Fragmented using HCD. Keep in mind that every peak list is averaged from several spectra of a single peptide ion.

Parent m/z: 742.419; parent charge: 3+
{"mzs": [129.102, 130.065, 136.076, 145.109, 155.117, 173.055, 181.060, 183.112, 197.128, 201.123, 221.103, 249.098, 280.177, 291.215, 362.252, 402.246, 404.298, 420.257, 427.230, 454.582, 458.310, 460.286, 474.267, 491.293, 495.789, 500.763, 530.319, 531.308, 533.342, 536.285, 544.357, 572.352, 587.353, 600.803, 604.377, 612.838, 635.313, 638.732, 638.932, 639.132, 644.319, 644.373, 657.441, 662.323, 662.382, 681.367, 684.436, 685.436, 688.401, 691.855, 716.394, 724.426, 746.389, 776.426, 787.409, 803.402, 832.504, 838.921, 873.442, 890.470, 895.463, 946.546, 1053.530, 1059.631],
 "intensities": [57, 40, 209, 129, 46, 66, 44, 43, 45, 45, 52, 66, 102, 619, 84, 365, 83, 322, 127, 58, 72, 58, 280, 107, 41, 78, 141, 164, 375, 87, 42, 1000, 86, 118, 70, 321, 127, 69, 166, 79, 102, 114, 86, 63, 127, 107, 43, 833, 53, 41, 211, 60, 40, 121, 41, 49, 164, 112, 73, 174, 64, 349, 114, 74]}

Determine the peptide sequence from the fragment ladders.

Precursor record: m/z 742.419 | charge 3+ | neutral mass 2224.235 Da.

y ions: C-terminus first, starting mass water plus a proton (19.018):
y1 291.215: +272.197 = K(+144.10)
y2 420.257: +129.042 = E
y3 533.342: +113.085 = L/I
y4 662.382: +129.040 = E
y5 776.426: +114.044 = N
y6 890.470: +114.044 = N
y7 1053.530: +163.060 = Y
Remainder from the last y ion to MH+: 1171.71 = an unresolved gap

Starting from a proton (1.007), the b series reads from the N-terminus:
b ion 458.310: +457.303 = an unresolved gap
b ion 572.352: +114.042 = N
b ion 685.436: +113.084 = L/I
b ion 832.504: +147.068 = F
b ion 946.546: +114.042 = N
b ion 1059.631: +113.085 = L/I

Joining the ladders at b 1059.631 and y 1053.530: 113.09 = L/I

From these steps alone: <457.303>NLFNLLYNNELEK[+144.1021]. L is written for L/I.

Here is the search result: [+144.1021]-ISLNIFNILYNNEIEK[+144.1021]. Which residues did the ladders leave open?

The gap of 457.303 is [+144.1021]-ISL, calculated 457.302.
Calculated mass 2224.235 Da; observed 2224.235 Da.

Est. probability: 99%
Fragment annotation: 136.08 -> imm(Y) | 145.11 -> intact tag | 183.11 -> internal SL-H2O | 201.12 -> internal SL | 291.22 -> y1 | 402.25 -> y2-H2O | 420.26 -> y2 | 458.31 -> b3 | 533.34 -> y3 | 544.36 -> a4 | 572.35 -> b4 | 644.37 -> y4-H2O | 657.44 -> a5 | 662.38 -> y4 | 685.44 -> b5 | 776.43 -> y5 | 832.50 -> b6 | 873.44 -> y6-NH3 | 890.47 -> y6 | 946.55 -> b7 | 1053.53 -> y7 | 1059.63 -> b8